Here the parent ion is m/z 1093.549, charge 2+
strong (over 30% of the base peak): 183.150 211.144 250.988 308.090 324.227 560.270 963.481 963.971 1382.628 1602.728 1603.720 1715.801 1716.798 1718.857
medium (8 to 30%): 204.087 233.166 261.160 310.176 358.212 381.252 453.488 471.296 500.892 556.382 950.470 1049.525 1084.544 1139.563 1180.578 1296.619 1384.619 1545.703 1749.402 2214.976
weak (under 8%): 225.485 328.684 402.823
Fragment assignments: 310.176 is y2, 560.270 is y4, 950.470 is y7, 1049.525 is y8, 1180.578 is y9, 1382.628 is y11, 1545.703 is y12, 1602.728 is y13, 1715.801 is y14, 963.481 is y16++, 261.160 is b2, 358.212 is b3, 471.296 is b4, 233.166 is a2, 1084.544 is precursor-H2O++, 324.227 is int PLL, 381.252 is int PLLG, 1603.720 is y13 iso1, 1716.798 is y14 iso1
First choice: IFPLLGYSN[Deamidated]MVNYISYYK
ID confidence: 0.98
Modifications: deamidation on N9
Molecular formula: C106H152N20O28S
Calculated mass: 2185.0806 Da
Explained intensity: 54%
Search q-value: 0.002
Protein match: Hemelipoglycoprotein, putative (IscW_ISCW024299, B7PJC0)
Location: 45-62
Neutral mass: 2185.083 Da
Stretches of unproven order: I1-F2, S8-N9, N12-I14, S15-Y16, Y17-K18

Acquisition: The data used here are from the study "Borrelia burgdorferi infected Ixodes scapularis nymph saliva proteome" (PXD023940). Conditions of this sample: organism: Ixodes scapularis; material: saliva. Enzyme used for proteolysis: trypsin. The data come from Q Exactive.